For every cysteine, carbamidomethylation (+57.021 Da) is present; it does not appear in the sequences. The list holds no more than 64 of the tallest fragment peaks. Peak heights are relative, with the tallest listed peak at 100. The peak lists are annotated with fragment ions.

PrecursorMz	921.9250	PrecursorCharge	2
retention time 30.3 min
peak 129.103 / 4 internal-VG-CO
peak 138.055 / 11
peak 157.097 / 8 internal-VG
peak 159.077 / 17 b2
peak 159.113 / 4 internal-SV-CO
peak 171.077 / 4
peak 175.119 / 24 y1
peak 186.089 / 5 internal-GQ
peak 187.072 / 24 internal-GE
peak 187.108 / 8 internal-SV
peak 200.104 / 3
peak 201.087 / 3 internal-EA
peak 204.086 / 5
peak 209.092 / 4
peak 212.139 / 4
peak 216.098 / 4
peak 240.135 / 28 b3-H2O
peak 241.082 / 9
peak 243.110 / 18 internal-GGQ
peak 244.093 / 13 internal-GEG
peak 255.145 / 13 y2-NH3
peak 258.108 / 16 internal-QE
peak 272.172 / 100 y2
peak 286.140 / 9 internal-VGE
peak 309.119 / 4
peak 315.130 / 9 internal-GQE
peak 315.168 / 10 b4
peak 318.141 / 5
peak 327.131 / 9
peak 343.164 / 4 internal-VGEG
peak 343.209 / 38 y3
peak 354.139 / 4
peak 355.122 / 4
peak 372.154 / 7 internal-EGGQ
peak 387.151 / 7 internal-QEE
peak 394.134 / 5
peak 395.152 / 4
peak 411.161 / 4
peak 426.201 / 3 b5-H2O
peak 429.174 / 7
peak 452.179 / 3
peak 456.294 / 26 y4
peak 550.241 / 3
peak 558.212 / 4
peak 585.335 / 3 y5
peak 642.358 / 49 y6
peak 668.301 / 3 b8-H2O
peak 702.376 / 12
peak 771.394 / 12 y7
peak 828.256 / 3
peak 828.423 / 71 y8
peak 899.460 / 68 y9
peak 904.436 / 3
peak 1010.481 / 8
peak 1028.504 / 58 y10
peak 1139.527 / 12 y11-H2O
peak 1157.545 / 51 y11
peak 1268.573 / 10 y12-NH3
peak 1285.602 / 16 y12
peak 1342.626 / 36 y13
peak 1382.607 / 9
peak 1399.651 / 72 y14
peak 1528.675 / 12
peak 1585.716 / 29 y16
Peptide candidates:
#1 ASVGEGGQEEAGEGELAPR (99%)
Chemical formula: C74H119N23O32
Theoretical neutral mass: 1841.8391 Da
Precursor mass error: -2.0 ppm
Backbone bonds with an ion: 17 of 18
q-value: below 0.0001
From protein: CRIB domain-containing protein (CDC42EP4, A0ABI8AHZ6)
Position in protein: 147-165
Protein's organism: Felis catus
Neutral mass: 1841.835 Da

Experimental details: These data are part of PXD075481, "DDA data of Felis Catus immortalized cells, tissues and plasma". Biological source: Felis catus. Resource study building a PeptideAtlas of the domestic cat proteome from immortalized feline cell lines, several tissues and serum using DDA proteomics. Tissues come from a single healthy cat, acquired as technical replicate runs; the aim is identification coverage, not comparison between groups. Sample conditions: material: brain tissue; health: healthy. Digestion enzyme: trypsin. Acquisition details: instrument Q Exactive HF, fragmentation HCD.